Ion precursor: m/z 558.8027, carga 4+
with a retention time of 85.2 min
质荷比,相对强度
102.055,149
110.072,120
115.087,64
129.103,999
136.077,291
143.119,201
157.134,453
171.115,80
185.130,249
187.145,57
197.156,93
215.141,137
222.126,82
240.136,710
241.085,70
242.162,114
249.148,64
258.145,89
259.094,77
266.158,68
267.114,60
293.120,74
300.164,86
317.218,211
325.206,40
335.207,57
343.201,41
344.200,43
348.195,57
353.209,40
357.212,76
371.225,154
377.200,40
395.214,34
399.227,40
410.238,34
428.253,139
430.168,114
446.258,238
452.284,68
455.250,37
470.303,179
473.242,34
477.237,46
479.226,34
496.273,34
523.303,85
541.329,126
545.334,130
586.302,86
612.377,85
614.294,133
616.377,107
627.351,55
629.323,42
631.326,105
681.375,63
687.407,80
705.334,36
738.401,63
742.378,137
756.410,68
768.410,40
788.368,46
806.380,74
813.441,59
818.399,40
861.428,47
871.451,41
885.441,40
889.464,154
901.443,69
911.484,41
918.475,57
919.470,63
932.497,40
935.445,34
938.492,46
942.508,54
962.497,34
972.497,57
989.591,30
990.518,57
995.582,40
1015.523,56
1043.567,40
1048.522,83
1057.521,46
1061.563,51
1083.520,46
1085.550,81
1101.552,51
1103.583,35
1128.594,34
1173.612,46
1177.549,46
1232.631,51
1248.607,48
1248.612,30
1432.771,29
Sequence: ALYEHKFTLEEALAAVEKLG, 99%
Elemental formula: C103H162N24O31
Precursor mass error: -0.9 ppm
Intensity explained: 34%
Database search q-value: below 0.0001
Peak labels:
157.134	a2
136.077	immonium Y
185.130	b2
446.258	y4
317.218	y3
889.464	b7
102.055	immonium E
428.253	y4-H2O
742.378	b6
614.294	b5
545.334	y5
110.072	immonium H
616.377	y6
586.302	a5
687.407	y7
171.115	y2-H2O
357.212	VEK internal
348.195	b3
972.497	b8-H2O
990.518	b8
1015.523	y18-H2O++
1232.631	b10
477.237	b4
344.200	y7++
871.451	b7-H2O
1103.583	b9

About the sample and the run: Species of origin: Corynebacterium glutamicum ATCC 13032. Sample conditions: strain: ATCC 13032; genotype: wild type; material: cells; medium: glucose minimal medium; time: late exponential phase; treatment: regular iron; dose: 36 µM iron. The peptides result from digestion with trypsin. The data come from TripleTOF 6600.